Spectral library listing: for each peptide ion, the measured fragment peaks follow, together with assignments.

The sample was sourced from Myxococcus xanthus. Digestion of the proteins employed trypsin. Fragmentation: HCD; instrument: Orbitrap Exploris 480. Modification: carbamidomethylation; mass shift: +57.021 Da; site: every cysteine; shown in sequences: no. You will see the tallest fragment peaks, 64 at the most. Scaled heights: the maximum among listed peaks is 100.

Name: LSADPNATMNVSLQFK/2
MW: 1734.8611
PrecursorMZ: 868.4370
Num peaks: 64
254.150 23 b3-H2O
274.103 22 internal-SAD
283.140 18 internal-PNA
284.184 4
294.181 24 y2
327.130 3 internal-DPN
366.177 4
369.178 5 b4-H2O
384.189 6 internal-PNAT
387.187 41 b4
398.167 7 internal-ADPN
404.229 7 y3-H2O
405.215 8 y3-NH3
422.240 13 y3
469.205 3
515.226 3 internal-PNATM
535.324 10 y4
556.235 4
581.259 3 b6-NH3
598.284 5 b6
612.249 3
622.356 39 y5
629.277 3
652.301 4
666.343 12 y12-H2O 2+
666.837 19 y12-NH3 2+
669.322 12 b7
675.347 100 y12 2+
690.420 3
711.314 4
721.427 13 y6
722.445 4
724.355 8
728.341 7
732.862 8 y13 2+
738.876 3
752.361 3 b8-H2O
770.375 5 b8
803.396 3
835.466 30 y7
847.416 3
851.418 3
859.421 5
859.933 13
860.422 7
901.413 3 b9
966.506 34 y8
976.460 4
1047.488 8
1056.521 5
1067.555 58 y9
1073.561 3
1114.518 4 b11
1120.588 3 y10-H2O
1138.592 32 y10
1160.582 7
1252.631 19 y11
1263.598 4
1331.678 4 y12-H2O
1332.656 10 y12-NH3
1349.688 90 y12
1351.670 6
1464.724 11 y13
1535.746 6 y14
Posterior probability: 0.99